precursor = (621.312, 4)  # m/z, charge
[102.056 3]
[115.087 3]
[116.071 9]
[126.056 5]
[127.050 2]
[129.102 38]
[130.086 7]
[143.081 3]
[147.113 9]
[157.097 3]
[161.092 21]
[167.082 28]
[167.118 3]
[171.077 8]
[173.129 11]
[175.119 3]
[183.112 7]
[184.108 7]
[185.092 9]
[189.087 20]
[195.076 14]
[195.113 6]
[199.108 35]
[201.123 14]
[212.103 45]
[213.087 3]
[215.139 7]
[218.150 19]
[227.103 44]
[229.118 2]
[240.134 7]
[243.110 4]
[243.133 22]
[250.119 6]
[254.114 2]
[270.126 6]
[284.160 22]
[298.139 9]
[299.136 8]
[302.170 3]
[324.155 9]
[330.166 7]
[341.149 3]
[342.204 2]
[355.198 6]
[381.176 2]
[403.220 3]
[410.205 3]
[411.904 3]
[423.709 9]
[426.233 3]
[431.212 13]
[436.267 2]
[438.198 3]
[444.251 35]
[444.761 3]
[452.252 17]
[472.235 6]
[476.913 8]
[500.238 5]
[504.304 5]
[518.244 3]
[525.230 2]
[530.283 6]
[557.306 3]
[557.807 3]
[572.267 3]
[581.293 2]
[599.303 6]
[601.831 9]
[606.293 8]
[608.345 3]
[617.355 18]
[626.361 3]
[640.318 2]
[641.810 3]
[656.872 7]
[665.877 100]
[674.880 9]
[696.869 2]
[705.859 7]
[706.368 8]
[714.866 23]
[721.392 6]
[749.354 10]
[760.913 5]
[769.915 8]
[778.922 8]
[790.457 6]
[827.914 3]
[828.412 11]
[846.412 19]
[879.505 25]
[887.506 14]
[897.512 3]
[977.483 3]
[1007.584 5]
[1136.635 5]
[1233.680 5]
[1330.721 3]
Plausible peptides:
1. TSLEVSPNPEPPEKPVRT[Phospho]PEAK | 99%
Calculated monoisotopic mass: 2481.2152 Da | Matched intensity: 69% | Bond coverage: 9 of 21 | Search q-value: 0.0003 | Protein's organism: Homo sapiens | Observed mass: 2481.219 Da | Stretches of unproven order: T1-S2, S6-N8, P9-E10, P11-K14, P15-E20
Explained peaks: immonium E at 102.056; y(1)-H2O at 129.102; y(1)-NH3 at 130.086; y(1) at 147.113; int. SP-CO at 157.097; a(2) at 161.092; int. SP-H2O at 167.082; int. PP-CO at 167.118; b(2)-H2O at 171.077; int. PN-CO at 184.108; int. SP at 185.092; b(2) at 189.087; int. PP at 195.113; int. PE-CO at 199.108; y(2)-NH3 at 201.123; int. PN at 212.103; int. LE-CO at 215.139; y(2) at 218.150; int. PE at 227.103; int. EV at 229.118; int. LE at 243.133; b(3)-H2O at 284.160; int. PEA at 298.139; int. SPN at 299.136; b(3) at 302.170; int. PEP at 324.155; y(3)-NH3 at 330.166; int. NPE at 341.149; int. LEV at 342.204; int. PEK at 355.198; a(4) at 403.220; y(4)-H2O at 426.233; b(4) at 431.212; int. PNPE at 438.198; int. PPEK at 452.252; y(12)+++ at 476.913; y(9)-H3PO4++ at 504.304; b(5) at 530.283; b(6)-H2O at 599.303; y(11)-H3PO4++ at 617.355; y(12)-H3PO4++ at 665.877; y(12)-H2O++ at 705.859; y(12)++ at 714.866; y(14)-H3PO4++ at 778.922; y(14)++ at 827.914; b(8) at 828.412; y(8)-H3PO4 at 879.505; y(8) at 977.483; y(10)-H3PO4 at 1136.635

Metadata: Biological source: Homo sapiens. Conditions of this sample: health: multiple myeloma; strain: MM.1S; extract: phosphopeptide enrichment (Fe3+-IMAC). Proteolysis was carried out with trypsin. Measured on Q Exactive Plus (HCD).